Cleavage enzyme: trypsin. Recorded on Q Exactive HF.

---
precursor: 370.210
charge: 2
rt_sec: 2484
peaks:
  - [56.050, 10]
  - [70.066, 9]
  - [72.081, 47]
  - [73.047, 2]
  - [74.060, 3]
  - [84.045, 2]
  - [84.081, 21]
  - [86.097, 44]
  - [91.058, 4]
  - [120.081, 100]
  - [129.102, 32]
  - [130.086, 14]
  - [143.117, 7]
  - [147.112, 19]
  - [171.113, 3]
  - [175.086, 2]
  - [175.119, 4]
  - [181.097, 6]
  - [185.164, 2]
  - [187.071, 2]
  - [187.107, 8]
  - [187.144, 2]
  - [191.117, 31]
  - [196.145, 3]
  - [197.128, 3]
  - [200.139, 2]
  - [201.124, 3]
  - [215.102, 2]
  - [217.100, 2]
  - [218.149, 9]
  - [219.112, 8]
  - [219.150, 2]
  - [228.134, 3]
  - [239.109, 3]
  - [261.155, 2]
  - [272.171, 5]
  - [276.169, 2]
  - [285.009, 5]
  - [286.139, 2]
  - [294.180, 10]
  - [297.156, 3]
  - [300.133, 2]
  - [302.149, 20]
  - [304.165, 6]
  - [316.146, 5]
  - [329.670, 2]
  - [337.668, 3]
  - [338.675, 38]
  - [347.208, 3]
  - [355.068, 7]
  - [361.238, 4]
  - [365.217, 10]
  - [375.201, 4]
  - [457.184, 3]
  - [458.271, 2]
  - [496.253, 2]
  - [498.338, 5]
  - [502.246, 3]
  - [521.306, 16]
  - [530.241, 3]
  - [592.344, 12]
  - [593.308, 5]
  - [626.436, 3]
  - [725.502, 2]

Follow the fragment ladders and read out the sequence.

The 2+ precursor ion, m/z 370.210, has neutral mass 738.405 Da.

y series, read from the C-terminus, beginning at water plus a proton (19.018):
y1 147.112: +128.094 = K
y2 218.149: +71.037 = A
y3 365.217: +147.068 = F
y? 521.306: +156.089 = a gap that may be R, or G + V (this step gives no order)
y? 592.344: +71.038 = A
Difference between MH+ and the last y ion: 147.07 = F

b fragments, read from the N-terminus, starting with one proton (1.007):
b2 219.112: +218.105 = a gap that may be A + F (this step gives no order)
b? 375.201: +156.089 = a gap that may be R, or G + V (this step gives no order)
b? 593.308: +218.107 = a gap that may be A + F (this step gives no order)
Mass difference, last b ion to MH+ minus H2O: 128.09 = K

Sequence with mass gaps: FA[gap 156.089]FAK.

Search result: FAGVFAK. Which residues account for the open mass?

Gap 156.089 -> GV (156.090)
Total: 738.406 Da calculated, 738.405 Da from the precursor.

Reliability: 0.99
Ions assigned:
m/z 147.112: y1
m/z 218.149: y2
m/z 365.217: y3
m/z 521.306: y5
m/z 261.155: y5 2+
m/z 592.344: y6
m/z 219.112: b2
m/z 375.201: b4
m/z 593.308: b6
m/z 129.102: y1-H2O
m/z 130.086: y1-NH3
m/z 200.139: y2-H2O
m/z 201.124: y2-NH3
m/z 347.208: y3-H2O
m/z 191.117: a2
m/z 228.134: int(AGV)
m/z 304.165: int(GVF)
m/z 72.081: V immonium
m/z 84.081: K-NH3 immonium
m/z 120.081: F immonium